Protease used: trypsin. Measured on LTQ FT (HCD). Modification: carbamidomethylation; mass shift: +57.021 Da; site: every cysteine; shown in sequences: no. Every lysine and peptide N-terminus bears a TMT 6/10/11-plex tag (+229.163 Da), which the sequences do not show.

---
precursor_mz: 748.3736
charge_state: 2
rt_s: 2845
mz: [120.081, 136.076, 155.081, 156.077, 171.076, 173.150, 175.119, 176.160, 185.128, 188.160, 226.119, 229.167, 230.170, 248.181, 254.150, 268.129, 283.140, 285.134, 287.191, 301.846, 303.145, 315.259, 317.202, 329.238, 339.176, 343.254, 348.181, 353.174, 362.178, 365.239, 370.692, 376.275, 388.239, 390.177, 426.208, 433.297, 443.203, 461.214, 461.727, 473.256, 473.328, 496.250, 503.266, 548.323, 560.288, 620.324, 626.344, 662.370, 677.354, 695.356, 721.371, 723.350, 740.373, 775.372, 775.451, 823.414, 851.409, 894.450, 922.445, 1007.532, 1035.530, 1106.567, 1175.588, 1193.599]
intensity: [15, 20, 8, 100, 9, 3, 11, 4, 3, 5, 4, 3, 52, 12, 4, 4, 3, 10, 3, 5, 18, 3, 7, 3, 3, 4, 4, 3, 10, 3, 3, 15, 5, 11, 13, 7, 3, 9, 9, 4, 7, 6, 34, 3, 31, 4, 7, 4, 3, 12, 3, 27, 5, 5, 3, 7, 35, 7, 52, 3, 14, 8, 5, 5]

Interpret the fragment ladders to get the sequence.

For the precursor at m/z 748.3736 in charge state 2+, the neutral mass is 1494.733 Da.

y series, read from the C-terminus, beginning at water plus a proton (19.018):
y1 156.077: +137.059 = H
y2 303.145: +147.068 = F
y3 390.177: +87.032 = S
y4 461.214: +71.037 = A
Last y ion to MH+: 1034.53 = a stretch that the mass alone does not identify

b ladder from the N-terminus, baseline proton = 1.007:
b1 317.202: +316.195 = S with the terminal +229.16
b2 388.239: +71.037 = A
b3 503.266: +115.027 = D
b4 560.288: +57.022 = G
b5 723.350: +163.062 = Y
b6 851.409: +128.059 = Q
b7 922.445: +71.036 = A
b8 1035.530: +113.085 = L/I
b9 1106.567: +71.037 = A
b10 1193.599: +87.032 = S
Gap from the last b ion to MH+ - H2O: 284.13 = a gap that could be F + H

The matched peptide reads SADGYQAIASFH and has a calculated mass of 1494.731 Da. The ladders do not distinguish L from I.

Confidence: very high, 99%
Assignments:
- y1, 156.077
- whole tag, 230.170
- b7, 922.445
- b6, 851.409
- b3, 503.266
- b4, 560.288
- b5, 723.350
- imm Y, 136.076
- y2, 303.145
- imm F, 120.081
- b8, 1035.530
- a5, 695.356
- y3, 390.177
- y2-H2O, 285.134
- y4, 461.214
- b9, 1106.567
- a7, 894.450
- b1, 317.202
- a6, 823.414
- b2, 388.239
- b10-H2O, 1175.588
- b10, 1193.599
- AI internal, 185.128
- y4-H2O, 443.203
- a8, 1007.532